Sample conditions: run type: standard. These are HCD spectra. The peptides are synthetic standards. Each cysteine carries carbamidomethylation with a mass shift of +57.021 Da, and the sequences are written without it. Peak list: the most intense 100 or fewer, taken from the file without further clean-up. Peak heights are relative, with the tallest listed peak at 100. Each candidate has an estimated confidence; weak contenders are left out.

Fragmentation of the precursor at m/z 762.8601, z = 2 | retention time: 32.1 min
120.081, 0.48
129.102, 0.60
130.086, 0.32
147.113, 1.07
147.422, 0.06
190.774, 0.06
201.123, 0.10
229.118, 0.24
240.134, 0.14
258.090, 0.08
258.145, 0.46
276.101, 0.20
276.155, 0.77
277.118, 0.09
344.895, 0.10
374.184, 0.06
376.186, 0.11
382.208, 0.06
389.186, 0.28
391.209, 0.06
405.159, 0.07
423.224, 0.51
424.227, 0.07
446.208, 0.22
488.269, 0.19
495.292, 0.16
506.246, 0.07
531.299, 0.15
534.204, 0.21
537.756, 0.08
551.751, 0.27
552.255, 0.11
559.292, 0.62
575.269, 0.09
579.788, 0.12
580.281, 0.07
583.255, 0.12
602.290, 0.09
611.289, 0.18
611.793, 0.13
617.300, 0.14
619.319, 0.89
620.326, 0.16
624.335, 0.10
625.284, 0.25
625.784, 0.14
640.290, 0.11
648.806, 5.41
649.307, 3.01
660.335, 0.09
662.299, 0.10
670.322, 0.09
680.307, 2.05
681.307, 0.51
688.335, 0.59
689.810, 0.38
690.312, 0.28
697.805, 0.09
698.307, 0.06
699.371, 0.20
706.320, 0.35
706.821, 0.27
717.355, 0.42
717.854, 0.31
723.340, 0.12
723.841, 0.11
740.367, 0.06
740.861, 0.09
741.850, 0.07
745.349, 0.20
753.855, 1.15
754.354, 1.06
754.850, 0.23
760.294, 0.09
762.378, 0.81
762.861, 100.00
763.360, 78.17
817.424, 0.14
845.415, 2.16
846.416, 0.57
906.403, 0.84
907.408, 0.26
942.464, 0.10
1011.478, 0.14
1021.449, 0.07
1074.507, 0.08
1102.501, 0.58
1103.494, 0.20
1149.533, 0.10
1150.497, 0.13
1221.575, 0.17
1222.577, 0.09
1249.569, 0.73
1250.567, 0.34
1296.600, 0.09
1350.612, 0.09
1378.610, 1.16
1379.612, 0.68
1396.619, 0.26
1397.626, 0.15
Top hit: LDFSRPEPCFEK
Match confidence: 99%
Modified residues: only the fixed ones; Monoisotopic mass: 1523.7079 Da; Error: -1.5 ppm; Cleavages seen: 9 of 11; Measured neutral mass: 1523.706 Da; Residues the ladder does not order: S4-R5, P6-E7
Ion assignments:
* 147.113 = y1
* 276.155 = y2
* 423.224 = y3
* 583.255 = y4
* 680.307 = y5
* 906.403 = y7
* 1149.533 = y9
* 575.269 = y9++
* 1296.600 = y10
* 648.806 = y10++
* 706.320 = y11++
* 229.118 = b2
* 376.186 = b3
* 619.319 = b5
* 845.415 = b7
* 942.464 = b8
* 1102.501 = b9
* 551.751 = b9++
* 1249.569 = b10
* 625.284 = b10++
* 1378.610 = b11
* 689.810 = b11++
* 129.102 = y1-H2O
* 130.086 = y1-NH3
* 258.145 = y2-H2O
* 662.299 = y5-H2O
* 640.290 = y10-NH3++
* 697.805 = y11-NH3++
* 602.290 = b5-NH3
* 201.123 = a2
* 817.424 = a7
* 1074.507 = a9
* 1221.575 = a10
* 1350.612 = a11
* 753.855 = p-H2O++
* 762.861 = p++
* 258.090 = int(PC)
* 277.118 = int(FE)
* 391.209 = int(FSR)
* 405.159 = int(PCF)
* 534.204 = int(EPCF)
* 760.294 = int(PEPCFE)
* 120.081 = immonium F
* 424.227 = y3 M+1
* 552.255 = b9++ M+1
* 620.326 = b5 M+1
* 625.784 = b10++ M+1
* 649.307 = y10++ M+1
* 681.307 = y5 M+1
* 690.312 = b11++ M+1
* 698.307 = y11-NH3++ M+1
* 706.821 = y11++ M+1
* 754.354 = p-H2O++ M+1
* 754.850 = p-H2O++ M+2
* 763.360 = p++ M+1
* 846.416 = b7 M+1
* 907.408 = y7 M+1
* 1222.577 = a10 M+1
* 1250.567 = b10 M+1
* 1379.612 = b11 M+1